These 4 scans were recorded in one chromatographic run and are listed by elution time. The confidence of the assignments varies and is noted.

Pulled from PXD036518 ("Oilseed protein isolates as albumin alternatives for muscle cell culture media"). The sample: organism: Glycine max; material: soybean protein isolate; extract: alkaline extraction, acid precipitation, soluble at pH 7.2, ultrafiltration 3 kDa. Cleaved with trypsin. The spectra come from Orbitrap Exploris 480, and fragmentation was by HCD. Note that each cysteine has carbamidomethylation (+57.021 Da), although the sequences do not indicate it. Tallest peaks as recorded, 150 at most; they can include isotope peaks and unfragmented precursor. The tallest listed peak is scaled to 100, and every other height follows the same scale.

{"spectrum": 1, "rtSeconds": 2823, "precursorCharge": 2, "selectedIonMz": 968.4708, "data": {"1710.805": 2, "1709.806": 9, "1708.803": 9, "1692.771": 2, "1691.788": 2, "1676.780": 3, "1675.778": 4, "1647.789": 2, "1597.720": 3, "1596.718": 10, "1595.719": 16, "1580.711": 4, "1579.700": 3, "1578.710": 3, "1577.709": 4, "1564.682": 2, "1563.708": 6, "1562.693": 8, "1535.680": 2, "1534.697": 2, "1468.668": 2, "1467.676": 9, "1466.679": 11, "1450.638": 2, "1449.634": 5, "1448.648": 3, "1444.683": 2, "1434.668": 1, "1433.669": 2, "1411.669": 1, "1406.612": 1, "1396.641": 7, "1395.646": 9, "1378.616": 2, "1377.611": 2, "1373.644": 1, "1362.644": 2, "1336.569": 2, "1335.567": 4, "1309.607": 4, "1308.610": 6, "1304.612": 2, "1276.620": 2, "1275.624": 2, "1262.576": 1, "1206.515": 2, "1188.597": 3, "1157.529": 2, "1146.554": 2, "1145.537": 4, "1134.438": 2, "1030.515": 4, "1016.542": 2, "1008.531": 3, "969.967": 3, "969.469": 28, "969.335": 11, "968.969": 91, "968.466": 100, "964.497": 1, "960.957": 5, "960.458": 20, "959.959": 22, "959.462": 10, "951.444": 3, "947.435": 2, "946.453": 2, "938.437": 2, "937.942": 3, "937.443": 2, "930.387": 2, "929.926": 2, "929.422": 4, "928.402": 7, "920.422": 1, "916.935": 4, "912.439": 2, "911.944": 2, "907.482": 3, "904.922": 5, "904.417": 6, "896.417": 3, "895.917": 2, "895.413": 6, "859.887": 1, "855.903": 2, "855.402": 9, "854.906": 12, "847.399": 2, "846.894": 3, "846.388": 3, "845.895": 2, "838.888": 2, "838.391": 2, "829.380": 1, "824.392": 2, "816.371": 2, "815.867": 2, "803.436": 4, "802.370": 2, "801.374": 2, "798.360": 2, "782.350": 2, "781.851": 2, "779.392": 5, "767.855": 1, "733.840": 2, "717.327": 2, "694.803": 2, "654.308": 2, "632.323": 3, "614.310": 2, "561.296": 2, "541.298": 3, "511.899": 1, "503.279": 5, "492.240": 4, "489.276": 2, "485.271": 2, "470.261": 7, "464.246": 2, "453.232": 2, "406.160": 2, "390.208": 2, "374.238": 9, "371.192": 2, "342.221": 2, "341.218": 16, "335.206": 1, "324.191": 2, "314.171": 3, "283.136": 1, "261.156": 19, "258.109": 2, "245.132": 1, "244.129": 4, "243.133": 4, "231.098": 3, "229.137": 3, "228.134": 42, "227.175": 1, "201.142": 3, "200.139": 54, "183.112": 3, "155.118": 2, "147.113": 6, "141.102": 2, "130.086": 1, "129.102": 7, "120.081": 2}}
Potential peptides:
1. NILEASYDTKFEEINK with a sodium ion in place of a proton (+21.982 Da); the site is not settled 90%
Assigned peaks: y1 (147.113), y2 (261.156), y3 (374.238), y4 (503.279), y5 (632.323), y6 (779.392), y7 (907.482), y8 (1008.531), y9 (1145.537), y10 (1308.610), y11 (1395.646), y12 (1466.679), y12^2 (733.840), y13 (1595.719), y13^2 (798.360), y14 (1708.803), y14^2 (854.906), b2 (228.134), b3 (341.218), b4 (470.261), b5 (541.298), b8 (928.402), b10 (1157.529), b11 (1304.612), b12 (1433.669), b12^2 (717.327), b13 (1562.693), b13^2 (781.851), b14 (1675.778), b14^2 (838.391), b15^2 (895.413), y1-H2O (129.102), y1-NH3 (130.086), y2-NH3 (244.129), y4-H2O (485.271), y5-H2O (614.310), y11-H2O (1377.611), y11-NH3 (1378.616), y12-H2O (1448.648), y12-NH3 (1449.634), y13-H2O (1577.709), y14-NH3 (1691.788), y14-H2O^2 (845.895), y14-NH3^2 (846.388), b3-NH3 (324.191), b4-NH3 (453.232), b14-H2O^2 (829.380), a2 (200.139), a11 (1276.620), a13 (1534.697), a14 (1647.789), p-H2O^2 (959.462), p-NH3^2 (959.959), p^2 (968.466), IL internal (227.175), LE internal (243.133), LEA internal (314.171), FEE internal (406.160), F immonium (120.081), a2+i (201.142), b2+i (229.137), y2-NH3+i (245.132), b3+i (342.221), b13^2+i (782.350), b14^2+i (838.888), y14-NH3^2+i (846.894), y14-NH3^2+2i (847.399), y14^2+i (855.402), y14^2+2i (855.903), b15^2+i (895.917), b15^2+2i (896.417), p-NH3^2+i (960.458), p-NH3^2+2i (960.957), p^2+i (968.969), p^2+2i (969.469), p^2+3i (969.967), y10+i (1309.607), y11+i (1396.641), b12+i (1434.668), y12-NH3+i (1450.638), y12+i (1467.676), y12+2i (1468.668), b13+i (1563.708), y13-H2O+i (1578.710), y13-H2O+2i (1579.700), y13-H2O+3i (1580.711), y13+i (1596.718), y13+2i (1597.720), b14+i (1676.780), y14+i (1709.806), y14+2i (1710.805)

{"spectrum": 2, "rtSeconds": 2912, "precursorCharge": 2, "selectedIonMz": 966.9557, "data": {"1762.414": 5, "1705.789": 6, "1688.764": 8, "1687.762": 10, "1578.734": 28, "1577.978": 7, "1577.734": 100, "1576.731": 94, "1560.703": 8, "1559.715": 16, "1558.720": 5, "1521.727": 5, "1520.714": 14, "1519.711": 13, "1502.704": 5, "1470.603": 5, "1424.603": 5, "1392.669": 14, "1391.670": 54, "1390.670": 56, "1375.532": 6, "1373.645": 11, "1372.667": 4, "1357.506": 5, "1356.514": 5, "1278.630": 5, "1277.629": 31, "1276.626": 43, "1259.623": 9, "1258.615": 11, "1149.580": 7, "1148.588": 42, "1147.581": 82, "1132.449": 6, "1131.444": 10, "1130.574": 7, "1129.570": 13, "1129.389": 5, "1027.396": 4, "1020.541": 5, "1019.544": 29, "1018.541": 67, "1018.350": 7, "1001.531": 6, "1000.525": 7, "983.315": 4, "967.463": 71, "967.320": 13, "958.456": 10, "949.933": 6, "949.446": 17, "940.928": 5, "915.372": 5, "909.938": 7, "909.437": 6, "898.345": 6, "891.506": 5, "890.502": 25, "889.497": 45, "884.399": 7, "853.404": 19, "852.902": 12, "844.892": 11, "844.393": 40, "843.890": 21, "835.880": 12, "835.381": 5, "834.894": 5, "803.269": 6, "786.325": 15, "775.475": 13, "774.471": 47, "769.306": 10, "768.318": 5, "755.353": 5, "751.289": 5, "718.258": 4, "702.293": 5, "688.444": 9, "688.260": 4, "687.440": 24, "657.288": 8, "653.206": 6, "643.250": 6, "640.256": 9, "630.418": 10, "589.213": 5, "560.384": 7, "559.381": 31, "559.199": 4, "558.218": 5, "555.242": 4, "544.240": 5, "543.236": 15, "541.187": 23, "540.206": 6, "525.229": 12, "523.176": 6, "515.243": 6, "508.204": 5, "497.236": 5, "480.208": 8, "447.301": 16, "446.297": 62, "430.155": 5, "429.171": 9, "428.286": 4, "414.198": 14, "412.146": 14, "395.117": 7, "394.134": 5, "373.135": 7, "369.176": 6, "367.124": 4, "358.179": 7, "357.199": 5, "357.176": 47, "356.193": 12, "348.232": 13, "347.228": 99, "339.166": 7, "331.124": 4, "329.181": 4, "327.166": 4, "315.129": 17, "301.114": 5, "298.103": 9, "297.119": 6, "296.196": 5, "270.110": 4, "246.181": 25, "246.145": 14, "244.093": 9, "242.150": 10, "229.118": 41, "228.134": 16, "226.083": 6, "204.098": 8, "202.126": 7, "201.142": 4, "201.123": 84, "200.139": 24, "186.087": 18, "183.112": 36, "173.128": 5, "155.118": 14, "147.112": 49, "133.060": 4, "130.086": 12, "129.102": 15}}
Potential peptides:
1. N[Deamidated]LQGENEEEDSGAIVTVK 95%
Mods: deamidation on N1 | Source protein: Glycinin G2 (GY2, P04405)
Assigned peaks: y1 (147.112), y2 (246.181), y3 (347.228), y4 (446.297), y5 (559.381), y6 (630.418), y7 (687.440), y8 (774.471), y9 (889.497), y10 (1018.541), y11 (1147.581), y12 (1276.626), y13 (1390.670), y14 (1519.711), y15 (1576.731), y16^2 (852.902), y17^2 (909.437), b2 (229.118), b3 (357.176), b4 (414.198), b5 (543.236), b6 (657.288), b7 (786.325), b8 (915.372), y1-H2O (129.102), y1-NH3 (130.086), y4-H2O (428.286), y10-H2O (1000.525), y11-H2O (1129.570), y12-H2O (1258.615), y13-H2O (1372.667), y13-NH3 (1373.645), y15-H2O (1558.720), y15-NH3 (1559.715), y16-NH3 (1687.762), y16-H2O^2 (843.890), y16-NH3^2 (844.393), b3-H2O (339.166), b5-H2O (525.229), b6-NH3 (640.256), b7-H2O (768.318), b7-NH3 (769.306), b8-NH3 (898.345), b13-H2O (1356.514), b13-NH3 (1357.506), a2 (201.123), a3 (329.181), a5 (515.243), QG internal (186.087), EN-H2O internal (226.083), LQ internal (242.150), EN internal (244.093), QGE-H2O internal (297.119), GEN internal (301.114), QGE internal (315.129), DSGA internal (331.124), ENE internal (373.135), QGEN internal (429.171), GENE internal (430.155), a2+i (202.126), y3+i (348.232), b3+i (358.179), y4+i (447.301), b5+i (544.240), y5+i (560.384), y7+i (688.444), y8+i (775.475), y16-NH3^2+i (844.892), y16^2+i (853.404), y9+i (890.502), y9+2i (891.506), y17^2+i (909.938), y10-H2O+i (1001.531), y10+i (1019.544), y10+2i (1020.541), y11-H2O+i (1130.574), y11+i (1148.588), y12-H2O+i (1259.623), y12+i (1277.629), y12+2i (1278.630), y13+i (1391.670), y13+2i (1392.669), y14+i (1520.714), y14+2i (1521.727), y15+i (1577.734), y15+2i (1578.734), y16-NH3+i (1688.764)

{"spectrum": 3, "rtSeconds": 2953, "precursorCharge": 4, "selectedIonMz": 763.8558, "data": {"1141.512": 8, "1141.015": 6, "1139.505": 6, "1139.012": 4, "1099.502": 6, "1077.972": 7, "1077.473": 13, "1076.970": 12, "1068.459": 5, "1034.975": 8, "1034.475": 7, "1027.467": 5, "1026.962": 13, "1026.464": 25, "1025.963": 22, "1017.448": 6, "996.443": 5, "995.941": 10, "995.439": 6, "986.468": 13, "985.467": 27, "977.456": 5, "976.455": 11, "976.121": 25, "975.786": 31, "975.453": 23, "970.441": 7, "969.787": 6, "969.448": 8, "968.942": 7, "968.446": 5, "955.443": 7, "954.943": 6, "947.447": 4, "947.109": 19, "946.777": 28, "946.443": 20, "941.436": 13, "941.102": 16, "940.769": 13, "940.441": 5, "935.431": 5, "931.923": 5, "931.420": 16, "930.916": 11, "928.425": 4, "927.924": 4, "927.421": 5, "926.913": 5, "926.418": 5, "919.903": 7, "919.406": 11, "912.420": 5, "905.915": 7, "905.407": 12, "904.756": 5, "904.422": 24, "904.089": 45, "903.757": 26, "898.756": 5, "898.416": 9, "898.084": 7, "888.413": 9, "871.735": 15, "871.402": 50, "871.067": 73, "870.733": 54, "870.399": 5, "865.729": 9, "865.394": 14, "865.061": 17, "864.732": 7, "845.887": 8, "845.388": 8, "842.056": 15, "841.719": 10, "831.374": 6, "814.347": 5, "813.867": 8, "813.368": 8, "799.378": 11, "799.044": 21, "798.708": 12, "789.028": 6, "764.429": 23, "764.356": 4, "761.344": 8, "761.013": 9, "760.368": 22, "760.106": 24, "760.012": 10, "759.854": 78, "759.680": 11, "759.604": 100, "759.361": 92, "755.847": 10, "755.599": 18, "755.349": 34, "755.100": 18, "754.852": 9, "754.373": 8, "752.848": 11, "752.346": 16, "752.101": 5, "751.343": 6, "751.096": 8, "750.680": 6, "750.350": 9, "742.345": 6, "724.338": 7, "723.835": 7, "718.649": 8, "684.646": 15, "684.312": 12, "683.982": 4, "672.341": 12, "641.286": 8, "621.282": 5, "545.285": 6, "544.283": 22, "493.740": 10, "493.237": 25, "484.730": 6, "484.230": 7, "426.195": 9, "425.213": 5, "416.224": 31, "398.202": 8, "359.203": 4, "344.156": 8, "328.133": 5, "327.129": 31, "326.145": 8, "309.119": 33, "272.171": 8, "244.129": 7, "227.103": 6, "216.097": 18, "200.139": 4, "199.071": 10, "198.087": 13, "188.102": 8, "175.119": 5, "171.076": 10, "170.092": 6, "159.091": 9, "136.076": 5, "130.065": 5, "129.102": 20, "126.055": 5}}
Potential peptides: no peptide assigned

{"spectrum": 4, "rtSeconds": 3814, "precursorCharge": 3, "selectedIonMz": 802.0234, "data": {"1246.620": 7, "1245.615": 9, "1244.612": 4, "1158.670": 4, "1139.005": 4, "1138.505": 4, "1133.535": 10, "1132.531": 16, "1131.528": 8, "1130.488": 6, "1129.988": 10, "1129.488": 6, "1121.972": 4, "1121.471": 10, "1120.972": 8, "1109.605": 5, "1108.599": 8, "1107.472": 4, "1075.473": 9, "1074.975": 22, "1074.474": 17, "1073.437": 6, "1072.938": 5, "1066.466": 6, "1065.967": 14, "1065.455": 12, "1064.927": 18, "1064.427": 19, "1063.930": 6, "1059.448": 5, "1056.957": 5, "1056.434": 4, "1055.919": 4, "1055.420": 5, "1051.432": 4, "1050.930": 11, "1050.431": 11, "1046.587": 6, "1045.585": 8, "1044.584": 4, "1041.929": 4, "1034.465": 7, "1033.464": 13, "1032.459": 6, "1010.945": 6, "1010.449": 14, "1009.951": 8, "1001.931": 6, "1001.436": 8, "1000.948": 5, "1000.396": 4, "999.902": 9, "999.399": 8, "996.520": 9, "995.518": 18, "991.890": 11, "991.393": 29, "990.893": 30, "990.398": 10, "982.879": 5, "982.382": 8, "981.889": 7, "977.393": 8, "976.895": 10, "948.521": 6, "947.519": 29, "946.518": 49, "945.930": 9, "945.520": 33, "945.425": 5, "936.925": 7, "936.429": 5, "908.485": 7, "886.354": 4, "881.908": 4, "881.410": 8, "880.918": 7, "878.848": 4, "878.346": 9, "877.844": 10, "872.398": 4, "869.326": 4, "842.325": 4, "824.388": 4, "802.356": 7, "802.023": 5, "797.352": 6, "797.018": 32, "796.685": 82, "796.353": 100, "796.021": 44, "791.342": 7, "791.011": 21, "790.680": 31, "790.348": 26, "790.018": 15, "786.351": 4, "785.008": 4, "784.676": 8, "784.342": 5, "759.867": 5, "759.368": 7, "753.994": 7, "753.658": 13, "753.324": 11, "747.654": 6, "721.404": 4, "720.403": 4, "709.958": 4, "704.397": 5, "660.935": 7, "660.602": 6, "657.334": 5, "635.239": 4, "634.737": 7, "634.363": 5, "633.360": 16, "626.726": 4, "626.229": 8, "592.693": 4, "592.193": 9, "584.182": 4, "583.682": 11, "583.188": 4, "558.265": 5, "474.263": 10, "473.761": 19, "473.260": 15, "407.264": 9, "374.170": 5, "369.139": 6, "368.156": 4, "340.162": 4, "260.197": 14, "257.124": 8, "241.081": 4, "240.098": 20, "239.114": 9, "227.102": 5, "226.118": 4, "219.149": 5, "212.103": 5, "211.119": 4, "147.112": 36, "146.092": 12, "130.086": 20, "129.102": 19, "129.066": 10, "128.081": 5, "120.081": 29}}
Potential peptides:
1. QQEEENEGSNILSGFAPEFLK, carrying a calcium ion in place of two protons (+37.947 Da) at an undetermined site 90%
Source protein: Glycinin G2 (GY2, P04405)
Assigned peaks: y1 (147.112), y2 (260.197), y3 (407.264), y5 (633.360), y6 (704.397), y8 (908.485), y9 (995.518), y10 (1108.599), y16^2 (880.918), y17^2 (945.425), y18^2 (1009.951), y19^2 (1074.474), y20^2 (1138.505), b2 (257.124), y1-H2O (129.102), y1-NH3 (130.086), y16-NH3^2 (872.398), y17-H2O^2 (936.429), y17-NH3^2 (936.925), y18-H2O^2 (1000.948), y18-NH3^2 (1001.436), y20-H2O^2 (1129.488), y20-NH3^2 (1129.988), b2-H2O (239.114), b2-NH3 (240.098), b3-H2O (368.156), b3-NH3 (369.139), p-H2O^3 (796.021), p-NH3^3 (796.353), p^3 (802.023), PE internal (227.102), PEF internal (374.170), F immonium (120.081), y5+i (634.363), p-NH3^3+i (796.685), p-NH3^3+2i (797.018), p-NH3^3+3i (797.352), p^3+i (802.356), y17^2+i (945.930), y9+i (996.520), y18-NH3^2+i (1001.931), y18^2+i (1010.449), y18^2+2i (1010.945), y19^2+i (1074.975), y19^2+2i (1075.473), y10+i (1109.605), y20-NH3^2+i (1130.488), y20^2+i (1139.005)